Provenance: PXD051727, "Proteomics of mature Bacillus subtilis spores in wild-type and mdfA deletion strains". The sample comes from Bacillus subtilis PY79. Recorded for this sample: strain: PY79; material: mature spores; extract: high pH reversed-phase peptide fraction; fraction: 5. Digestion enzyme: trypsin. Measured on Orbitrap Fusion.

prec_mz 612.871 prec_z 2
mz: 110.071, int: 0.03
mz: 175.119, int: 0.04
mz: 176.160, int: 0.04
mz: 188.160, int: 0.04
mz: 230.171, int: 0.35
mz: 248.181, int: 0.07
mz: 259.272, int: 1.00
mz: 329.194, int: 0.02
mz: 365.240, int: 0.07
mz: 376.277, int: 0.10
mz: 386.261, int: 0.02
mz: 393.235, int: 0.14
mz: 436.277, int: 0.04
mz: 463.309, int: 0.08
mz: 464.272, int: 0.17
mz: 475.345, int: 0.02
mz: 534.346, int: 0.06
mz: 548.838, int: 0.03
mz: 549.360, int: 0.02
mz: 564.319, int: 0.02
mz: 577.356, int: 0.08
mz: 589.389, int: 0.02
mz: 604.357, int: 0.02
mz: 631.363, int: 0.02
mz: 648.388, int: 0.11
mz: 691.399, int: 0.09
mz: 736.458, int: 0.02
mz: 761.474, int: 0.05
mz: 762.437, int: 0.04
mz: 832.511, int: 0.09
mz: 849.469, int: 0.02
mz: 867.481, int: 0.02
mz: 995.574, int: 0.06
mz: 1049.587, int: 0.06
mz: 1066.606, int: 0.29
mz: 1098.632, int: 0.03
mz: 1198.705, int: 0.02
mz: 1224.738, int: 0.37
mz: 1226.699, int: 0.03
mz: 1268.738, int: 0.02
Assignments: 1224.738 -> precursor, 230.171 -> cleaved tag, 464.272 -> b2, 393.235 -> b1, 648.388 -> y4, 376.277 -> y1, 832.511 -> y6, 691.399 -> b4, 577.356 -> b3, 463.309 -> y2, 365.240 -> a1, 534.346 -> y3, 761.474 -> y5, 762.437 -> b5, 436.277 -> a2, 549.360 -> a3, 849.469 -> b6, 604.357 -> precursor-NH3^2+, 631.363 -> y4-NH3
ID: [+229.1629]-YAINASK[+229.1629], probability 0.99
Formula: C50[13C]8H95N11[15N]2O15; Theoretical neutral mass: 1223.7280 Da; Bond coverage: 6 of 6; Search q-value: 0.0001; Taxon: Bacillus subtilis; Observed mass: 1223.727 Da; Order not shown by the fragments: none